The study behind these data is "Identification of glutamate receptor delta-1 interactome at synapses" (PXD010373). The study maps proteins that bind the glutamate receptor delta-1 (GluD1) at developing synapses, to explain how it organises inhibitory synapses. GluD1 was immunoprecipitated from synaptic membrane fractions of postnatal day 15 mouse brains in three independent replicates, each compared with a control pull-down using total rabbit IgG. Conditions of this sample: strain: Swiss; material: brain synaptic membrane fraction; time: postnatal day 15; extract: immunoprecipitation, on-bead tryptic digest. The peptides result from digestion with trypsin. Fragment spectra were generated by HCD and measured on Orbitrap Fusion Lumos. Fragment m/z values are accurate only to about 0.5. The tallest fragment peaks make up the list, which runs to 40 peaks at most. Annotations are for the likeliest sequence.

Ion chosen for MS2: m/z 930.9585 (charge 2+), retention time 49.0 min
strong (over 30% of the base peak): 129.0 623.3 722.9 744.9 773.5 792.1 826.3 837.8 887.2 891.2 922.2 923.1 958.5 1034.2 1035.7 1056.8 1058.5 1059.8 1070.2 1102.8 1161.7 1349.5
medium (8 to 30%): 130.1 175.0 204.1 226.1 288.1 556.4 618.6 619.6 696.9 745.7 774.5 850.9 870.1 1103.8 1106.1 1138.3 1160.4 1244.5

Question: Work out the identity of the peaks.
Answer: y1+ +R (175.0); y4+ +EYR (623.3); y8+ (1035.7); y13++ (744.9); y14++ +G (773.5); y15++ +E (837.8); y16++ +V (887.2); b9+ (826.3); b14-H2O+ (1349.5); a3+ (288.1); a7+ (556.4); prec-H2O++ (922.2)

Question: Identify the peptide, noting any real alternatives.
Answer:
1. SVEGPGGLEPSLDEYRR [99%]

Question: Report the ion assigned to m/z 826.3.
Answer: The identity of the m/z 826.3 peak is b9+: the first 9 residues (SVEGPGGLE), charge 1+.

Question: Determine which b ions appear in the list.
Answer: b9.